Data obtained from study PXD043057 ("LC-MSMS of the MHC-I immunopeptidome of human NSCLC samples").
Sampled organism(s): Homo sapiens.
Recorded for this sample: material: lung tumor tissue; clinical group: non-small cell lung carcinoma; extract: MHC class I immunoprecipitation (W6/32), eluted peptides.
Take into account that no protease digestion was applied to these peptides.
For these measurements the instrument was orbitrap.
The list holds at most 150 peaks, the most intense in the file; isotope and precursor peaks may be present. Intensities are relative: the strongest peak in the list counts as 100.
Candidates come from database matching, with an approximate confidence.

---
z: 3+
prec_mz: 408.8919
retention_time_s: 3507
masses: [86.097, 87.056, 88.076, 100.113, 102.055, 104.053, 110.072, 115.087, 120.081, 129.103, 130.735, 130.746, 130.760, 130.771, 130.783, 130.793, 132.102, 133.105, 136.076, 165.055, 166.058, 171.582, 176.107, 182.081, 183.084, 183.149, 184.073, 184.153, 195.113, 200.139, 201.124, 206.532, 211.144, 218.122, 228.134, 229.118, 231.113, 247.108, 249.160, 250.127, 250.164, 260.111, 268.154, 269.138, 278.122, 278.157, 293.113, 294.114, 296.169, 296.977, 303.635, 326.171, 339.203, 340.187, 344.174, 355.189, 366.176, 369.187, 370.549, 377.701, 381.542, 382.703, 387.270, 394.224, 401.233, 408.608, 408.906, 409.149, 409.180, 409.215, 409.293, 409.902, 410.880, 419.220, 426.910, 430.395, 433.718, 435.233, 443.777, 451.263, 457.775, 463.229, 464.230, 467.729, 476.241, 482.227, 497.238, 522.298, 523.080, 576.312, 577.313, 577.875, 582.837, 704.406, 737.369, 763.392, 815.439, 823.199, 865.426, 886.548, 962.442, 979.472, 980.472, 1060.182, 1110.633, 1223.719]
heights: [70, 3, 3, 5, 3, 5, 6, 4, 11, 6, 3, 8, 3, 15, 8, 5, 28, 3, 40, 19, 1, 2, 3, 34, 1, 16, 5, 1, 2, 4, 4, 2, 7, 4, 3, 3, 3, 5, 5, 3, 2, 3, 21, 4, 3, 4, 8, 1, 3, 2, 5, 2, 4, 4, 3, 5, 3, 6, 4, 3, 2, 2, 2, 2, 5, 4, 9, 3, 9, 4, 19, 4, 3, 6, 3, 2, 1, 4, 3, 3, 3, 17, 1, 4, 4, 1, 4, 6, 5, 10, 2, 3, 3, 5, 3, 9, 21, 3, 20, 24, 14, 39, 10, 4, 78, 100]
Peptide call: PLDHLKPLEY, 99%
Formula: C58H89N13O16; Matched intensity: 27%; Cleavages seen: 8 of 9; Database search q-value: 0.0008; Source protein: Unhealthy ribosome biogenesis protein 2 homolog (URB2, Q14146); Protein's organism: Homo sapiens; Observed mass: 1223.654 Da; Residues the ladder does not order: P1-L2
Identified fragments: 182.081 (y1); 211.144 (b2); 326.171 (b3); 463.229 (b4); 576.312 (b5); 704.406 (b6); 401.233 (b7^2+); 457.775 (b8^2+); 522.298 (b9^2+); 293.113 (y2-18); 183.149 (a2); 435.233 (a4); 340.187 (PLE internal); 366.176 (LDH internal); 86.097 (imm(L/I)); 102.055 (imm(E)); 110.072 (imm(H)); 136.076 (imm(Y)); 183.084 (y1 iso1); 184.153 (a2 iso1); 294.114 (y2-18 iso1); 464.230 (b4 iso1); 577.313 (b5 iso1)